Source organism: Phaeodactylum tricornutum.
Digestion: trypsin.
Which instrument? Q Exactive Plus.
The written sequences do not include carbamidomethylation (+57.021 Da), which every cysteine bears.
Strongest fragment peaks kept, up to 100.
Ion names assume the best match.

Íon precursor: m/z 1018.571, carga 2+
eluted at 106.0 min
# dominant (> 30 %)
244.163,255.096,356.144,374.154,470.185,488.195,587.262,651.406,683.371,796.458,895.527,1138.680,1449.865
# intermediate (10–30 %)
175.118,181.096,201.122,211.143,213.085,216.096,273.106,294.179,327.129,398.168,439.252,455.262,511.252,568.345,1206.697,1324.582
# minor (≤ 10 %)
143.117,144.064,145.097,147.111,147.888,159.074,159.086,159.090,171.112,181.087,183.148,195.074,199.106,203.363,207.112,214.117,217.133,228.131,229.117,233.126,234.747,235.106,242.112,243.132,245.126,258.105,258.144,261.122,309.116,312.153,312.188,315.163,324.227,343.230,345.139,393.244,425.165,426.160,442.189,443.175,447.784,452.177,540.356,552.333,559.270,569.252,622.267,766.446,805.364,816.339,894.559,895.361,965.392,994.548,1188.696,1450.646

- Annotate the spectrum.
  b3-18 = 356.144; b2-18 = 255.096; b5 = 587.262; b4-18 = 470.185; y13 = 1449.865; y10 = 1138.680; b4 = 488.195; y2 = 244.163; b3 = 374.154; int PLIDLV = 651.406; int PFPLID = 683.371; b2 = 273.106; int PT-18 = 181.096; int ETN-18 = 327.129; int PLID = 439.252; int PFPLI = 568.345; int IPFP = 455.262; int TN = 216.096; int IP = 211.143; int PTI-18 = 294.179; int ID-28 = 201.122; int ETN = 345.139; int PT-28 = 171.112; b5-18 = 569.252; int PLIDL = 552.333; y8 = 894.559; int PF-28 = 217.133; y1 = 147.111; int PT = 199.106; int PLI = 324.227; int NV = 214.117; int PTI = 312.188; int TNV = 315.163; y14-17(2+) = 766.446; b1 = 144.064; int PF = 245.126; int ID = 229.117; a5 = 559.270; y3 = 343.230; int IP-28 = 183.148

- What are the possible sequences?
  [Acetyl]-TETNVPTIPFPLIDLVPK - secure

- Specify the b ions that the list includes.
  b1, b2, b3, b4 and b5.

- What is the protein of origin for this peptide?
  subtilisin (PTTT1_LOCUS53708, A0A8J9XDA3), residues 2 to 19.

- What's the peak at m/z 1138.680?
  m/z 1138.680, ion y10, the last 10 residues (PFPLIDLVPK), charge 1+.